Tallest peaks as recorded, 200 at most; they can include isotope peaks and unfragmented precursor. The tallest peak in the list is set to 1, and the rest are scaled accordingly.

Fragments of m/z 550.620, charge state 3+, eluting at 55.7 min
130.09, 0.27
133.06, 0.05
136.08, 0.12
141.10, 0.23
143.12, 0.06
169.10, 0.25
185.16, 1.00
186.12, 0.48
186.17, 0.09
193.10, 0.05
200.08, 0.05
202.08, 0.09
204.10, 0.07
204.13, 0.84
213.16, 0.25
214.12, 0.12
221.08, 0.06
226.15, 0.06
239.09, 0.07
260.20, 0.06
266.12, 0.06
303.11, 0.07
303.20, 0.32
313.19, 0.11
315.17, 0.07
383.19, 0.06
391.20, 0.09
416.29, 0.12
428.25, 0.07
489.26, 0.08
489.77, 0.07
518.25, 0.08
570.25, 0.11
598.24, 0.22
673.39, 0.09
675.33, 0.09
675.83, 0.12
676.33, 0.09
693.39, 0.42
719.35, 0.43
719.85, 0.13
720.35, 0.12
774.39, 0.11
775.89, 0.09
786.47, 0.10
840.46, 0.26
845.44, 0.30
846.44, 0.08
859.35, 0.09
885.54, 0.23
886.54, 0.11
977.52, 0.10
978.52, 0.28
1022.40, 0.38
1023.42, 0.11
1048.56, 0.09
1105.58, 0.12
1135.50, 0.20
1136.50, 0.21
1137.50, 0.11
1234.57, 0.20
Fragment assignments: none made
Best hit: no peptide assigned
Neutral mass: 1648.838 Da

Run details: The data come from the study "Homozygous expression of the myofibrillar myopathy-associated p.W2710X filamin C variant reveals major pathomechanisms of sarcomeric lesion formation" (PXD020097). The specimen is from Mus musculus. Sample details: material: soleus muscle fiber sarcoplasm, laser-microdissected; extract: tryptic digest. Proteolysis was carried out with trypsin. Data acquired on Q Exactive.